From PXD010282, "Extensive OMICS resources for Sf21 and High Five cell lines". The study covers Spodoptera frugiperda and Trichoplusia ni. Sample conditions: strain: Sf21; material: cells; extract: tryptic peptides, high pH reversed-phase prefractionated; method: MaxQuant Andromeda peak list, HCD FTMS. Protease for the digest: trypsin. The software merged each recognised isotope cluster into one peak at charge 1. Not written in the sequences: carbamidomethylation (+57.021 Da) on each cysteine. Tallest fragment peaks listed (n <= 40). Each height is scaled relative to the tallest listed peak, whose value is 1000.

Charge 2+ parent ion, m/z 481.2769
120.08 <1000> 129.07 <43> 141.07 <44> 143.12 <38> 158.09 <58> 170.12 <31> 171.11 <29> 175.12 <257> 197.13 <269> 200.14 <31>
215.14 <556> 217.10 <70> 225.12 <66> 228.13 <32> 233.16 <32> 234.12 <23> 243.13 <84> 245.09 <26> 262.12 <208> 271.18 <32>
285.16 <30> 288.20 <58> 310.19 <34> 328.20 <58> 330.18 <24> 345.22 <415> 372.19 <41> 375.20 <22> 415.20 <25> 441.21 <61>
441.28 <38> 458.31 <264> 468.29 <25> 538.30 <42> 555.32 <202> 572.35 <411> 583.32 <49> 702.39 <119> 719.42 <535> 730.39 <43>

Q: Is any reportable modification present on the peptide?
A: No, there is none to report.

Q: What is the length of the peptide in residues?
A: 8 amino acid residues.

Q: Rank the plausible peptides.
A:
1) ELFNLGIR | 99%

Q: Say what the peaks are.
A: 120.08: imm. F, 143.12: internal LG-CO, 158.09: y1-NH3, 171.11: internal LG, 175.12: y1, 200.14: internal NL-CO, 215.14: a2, 225.12: b2-H2O, 228.13: internal NL, 234.12: internal FN-CO, 243.13: b2, 262.12: internal FN, 271.18: y2-NH3, 285.16: internal NLG, 288.20: y2, 328.20: y3-NH3, 345.22: y3, 372.19: b3-H2O, 375.20: internal LFN, 441.28: y4-NH3, 458.31: y4, 555.32: y5-NH3, 572.35: y5, 702.39: y6-NH3, 719.42: y6

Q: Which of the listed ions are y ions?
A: y1, y2, y3, y4, y5 and y6.

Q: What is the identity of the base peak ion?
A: m/z 120.08 corresponds to imm. F, i.e. the immonium ion of phenylalanine.

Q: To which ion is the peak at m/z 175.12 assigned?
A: Peak m/z 175.12 -> y1: the last residue (R), charge 1+.

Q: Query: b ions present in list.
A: b2.